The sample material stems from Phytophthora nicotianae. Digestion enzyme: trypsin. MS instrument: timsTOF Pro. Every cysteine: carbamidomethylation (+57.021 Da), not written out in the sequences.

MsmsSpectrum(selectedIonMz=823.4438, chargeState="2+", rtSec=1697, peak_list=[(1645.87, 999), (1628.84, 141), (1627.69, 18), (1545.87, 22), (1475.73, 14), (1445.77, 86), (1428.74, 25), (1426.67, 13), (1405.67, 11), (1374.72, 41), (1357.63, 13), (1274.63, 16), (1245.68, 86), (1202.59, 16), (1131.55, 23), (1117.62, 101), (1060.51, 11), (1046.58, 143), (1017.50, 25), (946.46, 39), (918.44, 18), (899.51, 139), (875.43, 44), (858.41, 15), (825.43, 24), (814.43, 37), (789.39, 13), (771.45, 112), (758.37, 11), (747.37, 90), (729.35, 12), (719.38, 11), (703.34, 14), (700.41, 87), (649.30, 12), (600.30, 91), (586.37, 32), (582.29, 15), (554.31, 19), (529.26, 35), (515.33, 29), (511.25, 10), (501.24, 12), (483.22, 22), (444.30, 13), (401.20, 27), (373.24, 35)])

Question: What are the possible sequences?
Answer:
* VTAEQAFQANAAAVVR: 99%

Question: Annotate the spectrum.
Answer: 1645.87 [p] | 1046.58 [y10] | 899.51 [y9] | 771.45 [y8] | 1117.62 [y11] | 600.30 [b6] | 747.37 [b7] | 700.41 [y7] | 1245.68 [y12] | 1445.77 [y14] | 875.43 [b8] | 1374.72 [y13] | 946.46 [b9] | 814.43 [p-H2O²⁺] | 529.26 [b5] | 586.37 [y6] | 515.33 [y5] | 401.20 [b4] | 1428.74 [y14-NH3] | 1131.55 [b11] | 1202.59 [b12] | 858.41 [b8-NH3] | 582.29 [b6-H2O] | 444.30 [y4] | 729.35 [b7-H2O] | 719.38 [a7] | 1060.51 [b10] | 511.25 [b5-H2O]